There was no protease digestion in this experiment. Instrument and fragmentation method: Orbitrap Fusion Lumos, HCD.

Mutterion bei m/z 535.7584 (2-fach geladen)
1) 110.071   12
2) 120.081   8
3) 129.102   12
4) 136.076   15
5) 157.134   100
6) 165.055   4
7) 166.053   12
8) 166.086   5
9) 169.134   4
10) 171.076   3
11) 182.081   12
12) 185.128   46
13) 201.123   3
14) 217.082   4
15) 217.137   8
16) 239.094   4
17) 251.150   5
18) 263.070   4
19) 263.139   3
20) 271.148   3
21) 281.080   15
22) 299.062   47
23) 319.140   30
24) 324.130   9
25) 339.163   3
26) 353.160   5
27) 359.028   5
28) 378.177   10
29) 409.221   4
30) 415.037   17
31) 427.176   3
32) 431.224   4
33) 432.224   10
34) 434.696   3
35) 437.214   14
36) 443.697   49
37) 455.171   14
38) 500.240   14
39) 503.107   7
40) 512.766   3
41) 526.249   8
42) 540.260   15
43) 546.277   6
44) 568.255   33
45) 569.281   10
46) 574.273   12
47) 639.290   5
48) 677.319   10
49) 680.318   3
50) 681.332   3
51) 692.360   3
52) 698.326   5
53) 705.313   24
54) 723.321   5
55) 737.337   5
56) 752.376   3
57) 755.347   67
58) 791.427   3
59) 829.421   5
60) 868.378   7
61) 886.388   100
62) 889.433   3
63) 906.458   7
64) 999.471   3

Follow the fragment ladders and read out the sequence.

Given a precursor m/z of 535.7584 and a charge of 2+, the neutral mass equals 1069.502 Da.

The y ladder begins at 19.018 (water plus a proton) and is read from the C-terminus:
y1 182.081: +163.063 = Y
y2 319.140: +137.059 = H
y3 432.224: +113.084 = L/I
y4 569.281: +137.057 = H
y5 698.326: +129.045 = E
y6 755.347: +57.021 = G
y7 886.388: +131.041 = M
y8 999.471: +113.083 = L/I
Taking the last y ion from MH+ leaves 71.04 = A

b series read N-terminus first; origin at a proton (1.007):
b2 185.128: +184.121 = a gap that could be A + L/I
b? 639.290: +454.162 = a stretch that the mass alone does not identify
b? 752.376: +113.086 = L/I
b? 889.433: +137.057 = H
MH+ - H2O - last b ion: 163.07 = Y

The peptide ALMGEHIHY is the match, with a theoretical mass of 1069.502 Da. The mass differences alone cannot distinguish L from I.

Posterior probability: 99%
Fragment annotation: imm(H) at 110.07, imm(Y) at 136.08, a2 at 157.13, y1 at 182.08, b2 at 185.13, internal HI at 251.15, y2 at 319.14, internal GEH at 324.13, y6^2 at 378.18, y3 at 432.22, y7-H2O^2 at 434.70, internal GEHI at 437.21, y7^2 at 443.70, internal MGEH at 455.17, y8^2 at 500.24, y4 at 569.28, b6 at 639.29, y5-H2O at 680.32, y5 at 698.33, y6-H2O at 737.34, b7 at 752.38, y6 at 755.35, y7-H2O at 868.38, y7 at 886.39, b8 at 889.43, y8 at 999.47